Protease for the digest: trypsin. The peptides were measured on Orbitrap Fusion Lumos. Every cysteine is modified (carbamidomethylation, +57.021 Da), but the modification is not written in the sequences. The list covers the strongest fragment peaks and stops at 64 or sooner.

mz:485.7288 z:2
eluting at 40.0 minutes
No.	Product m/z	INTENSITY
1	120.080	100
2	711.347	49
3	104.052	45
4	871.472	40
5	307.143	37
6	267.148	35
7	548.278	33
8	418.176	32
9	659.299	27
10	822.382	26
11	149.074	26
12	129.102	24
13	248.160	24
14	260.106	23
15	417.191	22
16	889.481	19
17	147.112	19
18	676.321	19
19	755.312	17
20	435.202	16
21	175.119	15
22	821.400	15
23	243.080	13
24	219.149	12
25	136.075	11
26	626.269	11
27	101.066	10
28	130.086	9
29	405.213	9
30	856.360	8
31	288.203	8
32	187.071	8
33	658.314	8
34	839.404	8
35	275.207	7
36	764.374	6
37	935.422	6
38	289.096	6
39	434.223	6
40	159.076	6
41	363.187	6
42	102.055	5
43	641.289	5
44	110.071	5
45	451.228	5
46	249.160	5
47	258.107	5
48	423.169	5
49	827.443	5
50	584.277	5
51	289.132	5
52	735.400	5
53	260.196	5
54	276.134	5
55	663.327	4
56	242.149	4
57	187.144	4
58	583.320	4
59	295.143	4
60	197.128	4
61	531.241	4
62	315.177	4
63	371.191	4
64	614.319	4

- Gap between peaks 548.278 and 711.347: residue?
  That is a gap of 163.069, so it matches tyrosine (Y) (residue mass 163.063).

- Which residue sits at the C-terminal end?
  Residue: lysine (K).

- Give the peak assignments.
  147.11 -> y1; 307.14 -> y2; 435.20 -> y3; 548.28 -> y4; 711.35 -> y5; 839.40 -> y6; 260.11 -> b2; 423.17 -> b3; 129.10 -> y1-H2O; 130.09 -> y1-NH3; 289.13 -> y2-H2O; 417.19 -> y3-H2O; 418.18 -> y3-NH3; 822.38 -> y6-NH3; 243.08 -> b2-NH3; 405.21 -> internal-QYI; 104.05 -> imm(M); 136.08 -> imm(Y)

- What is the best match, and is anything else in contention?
  #1 MQYIQCK 99%